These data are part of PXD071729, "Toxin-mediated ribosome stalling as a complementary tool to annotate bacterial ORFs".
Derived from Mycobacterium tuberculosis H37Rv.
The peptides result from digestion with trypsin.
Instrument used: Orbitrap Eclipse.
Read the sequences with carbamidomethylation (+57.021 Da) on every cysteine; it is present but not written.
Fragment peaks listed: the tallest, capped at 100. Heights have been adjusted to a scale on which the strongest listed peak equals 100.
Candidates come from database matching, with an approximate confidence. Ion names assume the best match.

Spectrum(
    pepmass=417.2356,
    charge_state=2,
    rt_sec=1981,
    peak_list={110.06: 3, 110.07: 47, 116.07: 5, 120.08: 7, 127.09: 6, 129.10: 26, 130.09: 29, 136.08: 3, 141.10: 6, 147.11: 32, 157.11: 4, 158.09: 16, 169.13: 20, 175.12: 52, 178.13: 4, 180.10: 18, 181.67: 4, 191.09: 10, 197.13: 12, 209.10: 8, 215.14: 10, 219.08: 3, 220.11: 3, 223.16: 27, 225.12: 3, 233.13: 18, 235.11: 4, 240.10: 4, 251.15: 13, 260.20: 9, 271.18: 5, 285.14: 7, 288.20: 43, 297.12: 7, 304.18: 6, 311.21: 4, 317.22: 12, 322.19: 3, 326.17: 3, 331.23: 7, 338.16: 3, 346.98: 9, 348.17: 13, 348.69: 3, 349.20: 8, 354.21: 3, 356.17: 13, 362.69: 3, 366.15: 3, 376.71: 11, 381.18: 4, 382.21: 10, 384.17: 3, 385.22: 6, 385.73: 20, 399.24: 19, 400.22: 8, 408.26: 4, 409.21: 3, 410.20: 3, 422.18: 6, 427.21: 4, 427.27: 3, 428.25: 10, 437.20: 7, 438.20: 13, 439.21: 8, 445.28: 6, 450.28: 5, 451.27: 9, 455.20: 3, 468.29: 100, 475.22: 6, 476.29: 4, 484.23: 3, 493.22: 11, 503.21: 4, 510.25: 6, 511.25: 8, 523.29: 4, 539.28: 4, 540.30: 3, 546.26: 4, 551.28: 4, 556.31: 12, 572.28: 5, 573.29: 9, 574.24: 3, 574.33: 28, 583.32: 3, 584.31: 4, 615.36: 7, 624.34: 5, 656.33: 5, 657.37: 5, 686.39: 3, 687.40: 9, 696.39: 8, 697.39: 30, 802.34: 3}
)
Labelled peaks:
* 175.12 = y1
* 468.29 = y4
* 583.32 = y5
* 251.15 = b2
* 157.11 = y1-18
* 158.09 = y1-17
* 354.21 = y3-17
* 450.28 = y4-18
* 451.27 = y4-17
* 348.17 = b3-18
* 223.16 = a2
* 326.17 = internal LDP
* 110.07 = H immonium
Peptide matches:
* HLDPPVR: uncertain, 60%
Measured neutral mass: 832.457 Da